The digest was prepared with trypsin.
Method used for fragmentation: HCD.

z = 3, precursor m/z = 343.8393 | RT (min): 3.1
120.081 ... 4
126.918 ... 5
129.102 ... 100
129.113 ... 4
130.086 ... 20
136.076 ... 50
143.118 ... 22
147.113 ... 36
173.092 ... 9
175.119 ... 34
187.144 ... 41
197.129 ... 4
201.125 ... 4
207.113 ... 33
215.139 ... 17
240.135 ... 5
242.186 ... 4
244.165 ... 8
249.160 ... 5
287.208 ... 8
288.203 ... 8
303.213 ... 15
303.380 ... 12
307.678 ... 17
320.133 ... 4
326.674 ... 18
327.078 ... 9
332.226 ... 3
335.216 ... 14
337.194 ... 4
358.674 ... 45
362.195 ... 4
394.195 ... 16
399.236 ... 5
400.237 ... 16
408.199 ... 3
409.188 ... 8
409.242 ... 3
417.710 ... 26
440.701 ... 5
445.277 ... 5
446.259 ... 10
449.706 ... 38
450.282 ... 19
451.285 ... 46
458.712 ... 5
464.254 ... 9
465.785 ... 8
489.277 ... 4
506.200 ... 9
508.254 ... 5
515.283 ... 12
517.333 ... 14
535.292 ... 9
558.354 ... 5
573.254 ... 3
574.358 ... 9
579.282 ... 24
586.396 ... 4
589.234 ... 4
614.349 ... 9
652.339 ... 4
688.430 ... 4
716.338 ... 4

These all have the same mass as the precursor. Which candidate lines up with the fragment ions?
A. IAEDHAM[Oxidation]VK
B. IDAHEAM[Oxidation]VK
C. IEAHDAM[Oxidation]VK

Final answer: C, IEAHDAM[Oxidation]VK. Matched b and y ions by option: 5 for A, 3 for B and 7 for C.

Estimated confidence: 0.99
Peak assignments: 129.102: y1-H2O, 130.086: y1-NH3, 147.113: y1, 215.139: a2, 326.674: y6-CH4SO++, 358.674: y6++, 362.195: y7-CH4SO++, 394.195: y7++, 449.706: y8-H2O++, 458.712: y8++, 464.254: y4, 515.283: y5-CH4SO, 579.282: y5, 652.339: y6-CH4SO, 716.338: y6